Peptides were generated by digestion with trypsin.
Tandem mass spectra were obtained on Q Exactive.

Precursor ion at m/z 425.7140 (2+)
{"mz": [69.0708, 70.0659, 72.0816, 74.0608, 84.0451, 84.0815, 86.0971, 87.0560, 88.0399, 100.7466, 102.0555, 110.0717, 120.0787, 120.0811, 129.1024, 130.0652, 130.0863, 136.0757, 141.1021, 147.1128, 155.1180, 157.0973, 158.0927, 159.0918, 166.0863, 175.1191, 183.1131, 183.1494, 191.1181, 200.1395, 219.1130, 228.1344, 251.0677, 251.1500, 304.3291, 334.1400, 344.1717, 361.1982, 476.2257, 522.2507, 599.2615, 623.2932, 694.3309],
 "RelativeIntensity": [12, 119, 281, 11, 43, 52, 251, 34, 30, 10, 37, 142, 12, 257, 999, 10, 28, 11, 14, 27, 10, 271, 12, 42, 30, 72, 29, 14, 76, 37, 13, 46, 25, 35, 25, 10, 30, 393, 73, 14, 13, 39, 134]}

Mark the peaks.
72.08 V immonium | 88.04 D immonium | 120.08 F immonium | 129.10 a2 | 157.10 b2 | 158.09 y1-17 | 159.09 W immonium | 175.12 y1 | 191.12 internal-AF-28 | 200.14 a3 | 219.11 internal-AF | 228.13 b3 | 334.14 internal-AFD | 344.17 y2-17 | 361.20 y2 | 476.23 y3 | 623.29 y4 | 694.33 y5

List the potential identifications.
GVAFDWR
How sure: 99%

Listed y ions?
y1, y2, y3, y4 and y5.